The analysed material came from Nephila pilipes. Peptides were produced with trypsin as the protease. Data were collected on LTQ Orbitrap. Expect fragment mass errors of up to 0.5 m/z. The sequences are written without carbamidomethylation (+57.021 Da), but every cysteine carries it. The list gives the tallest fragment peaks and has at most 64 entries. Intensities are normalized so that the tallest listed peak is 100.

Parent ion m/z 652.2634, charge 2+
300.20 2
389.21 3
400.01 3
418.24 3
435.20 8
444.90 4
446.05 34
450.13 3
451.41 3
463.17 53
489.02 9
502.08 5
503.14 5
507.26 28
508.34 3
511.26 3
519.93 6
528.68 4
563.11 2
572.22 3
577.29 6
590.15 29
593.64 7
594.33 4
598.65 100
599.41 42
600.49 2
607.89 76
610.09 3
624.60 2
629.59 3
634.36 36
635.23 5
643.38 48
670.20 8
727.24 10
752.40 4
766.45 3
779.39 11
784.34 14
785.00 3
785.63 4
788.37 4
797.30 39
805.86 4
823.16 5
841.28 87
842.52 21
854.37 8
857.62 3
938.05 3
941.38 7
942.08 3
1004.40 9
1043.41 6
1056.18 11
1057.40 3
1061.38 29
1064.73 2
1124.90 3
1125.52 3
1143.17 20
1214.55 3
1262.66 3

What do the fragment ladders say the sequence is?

The precursor m/z of 652.2634 at charge 2+ translates to a neutral mass of 1302.512 Da.

For the y series, read from the C-terminus and start from water plus a proton (19.018):
y? 450.13: +431.11 = residues not identified by this step
y? 507.26: +57.13 = G
y? 670.20: +162.94 = Y
y? 727.24: +57.04 = G
y? 784.34: +57.10 = G
y? 841.28: +56.94 = G
y? 1004.40: +163.12 = Y
y? 1061.38: +56.98 = G
From the last y ion to the intact peptide (MH+): 242.14 = a mass that would fit E + L/I, or K/Q + N

b series read N-terminus first; origin at a proton (1.007):
b? 300.20: +299.19 = a mass that would fit L/I + W
b? 463.17: +162.97 = Y
b? 577.29: +114.12 = perhaps N, or G + G
b? 634.36: +57.07 = G
b? 797.30: +162.94 = Y
b? 854.37: +57.07 = G
b? 941.38: +87.01 = S
b? 1214.55: +273.17 = a mass that would fit C(+57.02) + L/I, or S + W
From the end of the b ladder to the whole peptide (MH+, less water): 70.96 = A

What the steps support is (242.14 Da)GYGGGYGS(273.17 Da)A; they leave the rest open.

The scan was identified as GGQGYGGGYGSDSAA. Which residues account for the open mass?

GGQ weighs 242.102, for the gap of 242.14.
DSA weighs 273.096, for the gap of 273.17.
Total: 1302.511 Da calculated, 1302.512 Da from the precursor.

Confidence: near certain
Ion assignments:
- b4, 300.20
- a5, 435.20
- b5-NH3, 446.05
- y5, 450.13
- b5, 463.17
- b6-NH3, 503.14
- y6, 507.26
- y6 M+1, 508.34
- b7, 577.29
- b8, 634.36
- b8 M+1, 635.23
- p-H2O^2+, 643.38
- y7, 670.20
- y8, 727.24
- b9-H2O, 779.39
- y9, 784.34
- b9, 797.30
- y10, 841.28
- b10, 854.37
- b11, 941.38
- y11, 1004.40
- y12-H2O, 1043.41
- y12, 1061.38
- b13-H2O, 1125.52
- b14, 1214.55